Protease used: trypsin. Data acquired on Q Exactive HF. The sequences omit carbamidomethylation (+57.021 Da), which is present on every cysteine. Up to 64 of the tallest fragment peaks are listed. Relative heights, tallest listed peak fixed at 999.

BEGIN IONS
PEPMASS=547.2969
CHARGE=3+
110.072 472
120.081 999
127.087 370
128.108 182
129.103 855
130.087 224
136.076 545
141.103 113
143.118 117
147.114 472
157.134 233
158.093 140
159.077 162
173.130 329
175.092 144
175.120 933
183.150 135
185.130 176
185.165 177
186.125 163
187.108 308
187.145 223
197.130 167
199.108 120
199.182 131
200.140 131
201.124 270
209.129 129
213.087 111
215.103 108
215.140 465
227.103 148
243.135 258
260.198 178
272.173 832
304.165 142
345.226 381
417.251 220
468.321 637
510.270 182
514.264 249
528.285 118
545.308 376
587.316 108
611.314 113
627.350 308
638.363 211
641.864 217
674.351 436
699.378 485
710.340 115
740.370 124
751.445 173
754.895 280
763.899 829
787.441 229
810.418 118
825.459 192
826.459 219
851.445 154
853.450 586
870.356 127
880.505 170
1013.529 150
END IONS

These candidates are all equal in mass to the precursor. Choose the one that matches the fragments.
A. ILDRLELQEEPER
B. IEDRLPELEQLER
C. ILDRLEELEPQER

B
How many b and y ions does each candidate match? 3 for A, 15 for B and 3 for C.

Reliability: 0.99
Ions assigned: 175.120 y1, 763.899 y12^2, 853.450 b7, 699.378 y11^2, 215.140 a2, 674.351 y5, 545.308 y4, 627.350 b5, 754.895 y12-18^2, 243.135 b2, 514.264 b4, 787.441 y6, 417.251 y3, 641.864 y10^2, 1013.529 y8, 304.165 y2, 158.093 y1-17, 209.129 y3^2, 528.285 y4-17